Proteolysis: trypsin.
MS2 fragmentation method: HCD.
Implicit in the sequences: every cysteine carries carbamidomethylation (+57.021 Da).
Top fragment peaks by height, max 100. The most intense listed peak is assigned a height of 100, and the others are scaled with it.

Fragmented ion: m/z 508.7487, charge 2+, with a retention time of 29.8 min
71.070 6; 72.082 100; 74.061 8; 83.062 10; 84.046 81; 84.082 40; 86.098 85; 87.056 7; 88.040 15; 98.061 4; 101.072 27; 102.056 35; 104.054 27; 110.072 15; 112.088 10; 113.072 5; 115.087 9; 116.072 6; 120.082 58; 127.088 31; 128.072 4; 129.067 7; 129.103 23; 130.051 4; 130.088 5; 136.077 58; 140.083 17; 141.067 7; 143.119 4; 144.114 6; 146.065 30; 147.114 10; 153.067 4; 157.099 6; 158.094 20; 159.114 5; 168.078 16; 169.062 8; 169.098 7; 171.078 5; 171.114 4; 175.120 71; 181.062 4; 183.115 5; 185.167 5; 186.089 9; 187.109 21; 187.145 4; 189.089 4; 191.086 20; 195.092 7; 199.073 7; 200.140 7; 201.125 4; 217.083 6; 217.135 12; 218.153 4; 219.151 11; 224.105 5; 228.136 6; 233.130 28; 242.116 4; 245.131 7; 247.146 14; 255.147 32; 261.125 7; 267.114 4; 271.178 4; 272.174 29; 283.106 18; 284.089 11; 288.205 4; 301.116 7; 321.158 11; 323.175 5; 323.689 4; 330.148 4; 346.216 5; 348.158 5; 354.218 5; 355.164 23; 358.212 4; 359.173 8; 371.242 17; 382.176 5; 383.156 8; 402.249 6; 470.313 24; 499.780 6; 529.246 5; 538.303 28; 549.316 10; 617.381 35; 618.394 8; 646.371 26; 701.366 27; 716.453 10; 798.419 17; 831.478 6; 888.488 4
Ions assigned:
- 175.120: y1 +R
- 538.303: y4 +SLY
- 701.366: y5 +Y
- 798.419: y6 +P
- 158.094: y1-NH3
- 321.158: y2-NH3
- 191.086: a2
- 330.148: int. SPY-H2O
- 348.158: int. SPY
- 86.098: L/I immonium
- 104.054: M immonium
- 112.088: R-NH3 immonium
- 136.077: Y immonium
Call: MSPYSLYR, 95%
Modified residues: none
Formula: C46H69N11O13S
Precursor mass error: +3.1 ppm
Matched intensity: 25%
Precursor neutral mass: 1015.483 Da
Apparently also in the isolation window: QGDVFVVPR/2 at m/z 508.78, with b2 186.089, y2 272.174, b3 301.116, y3 371.242, y5 617.381, y8 888.488